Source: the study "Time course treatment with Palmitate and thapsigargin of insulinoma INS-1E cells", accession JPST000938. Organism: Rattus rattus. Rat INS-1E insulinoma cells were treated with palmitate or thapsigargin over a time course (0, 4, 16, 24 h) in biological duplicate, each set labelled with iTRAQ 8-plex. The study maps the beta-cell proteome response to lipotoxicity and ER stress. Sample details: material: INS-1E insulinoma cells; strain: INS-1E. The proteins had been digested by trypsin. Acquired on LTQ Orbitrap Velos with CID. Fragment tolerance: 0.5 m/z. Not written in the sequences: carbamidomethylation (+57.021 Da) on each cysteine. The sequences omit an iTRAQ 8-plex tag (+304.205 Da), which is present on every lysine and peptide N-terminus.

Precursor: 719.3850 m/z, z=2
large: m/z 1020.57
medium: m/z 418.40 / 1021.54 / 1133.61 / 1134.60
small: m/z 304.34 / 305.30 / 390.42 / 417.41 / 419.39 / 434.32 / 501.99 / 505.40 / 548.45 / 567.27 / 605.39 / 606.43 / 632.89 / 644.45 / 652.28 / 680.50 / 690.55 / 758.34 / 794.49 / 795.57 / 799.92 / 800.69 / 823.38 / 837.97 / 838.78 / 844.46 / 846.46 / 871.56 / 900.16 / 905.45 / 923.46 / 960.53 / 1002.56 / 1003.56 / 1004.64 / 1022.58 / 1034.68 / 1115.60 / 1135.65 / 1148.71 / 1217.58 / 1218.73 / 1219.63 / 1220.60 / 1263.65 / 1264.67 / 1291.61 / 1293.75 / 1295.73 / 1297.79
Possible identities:
1. LPENLYNDR, firm
Mods: only the fixed ones
Error: -0.8 ppm
Intensity explained: 68%
Neutral mass: 1436.755 Da
Peak identities:
m/z 1020.57: y8
m/z 1021.54: y8 iso1
m/z 418.40: b1
m/z 390.42: a1
m/z 794.49: y6
m/z 419.39: b1 iso1
m/z 1263.65: b8
m/z 1003.56: y8-NH3
m/z 1264.67: b8 iso1
m/z 871.56: b5
m/z 680.50: y5
m/z 795.57: y6 iso1
m/z 1004.64: y8-NH3 iso1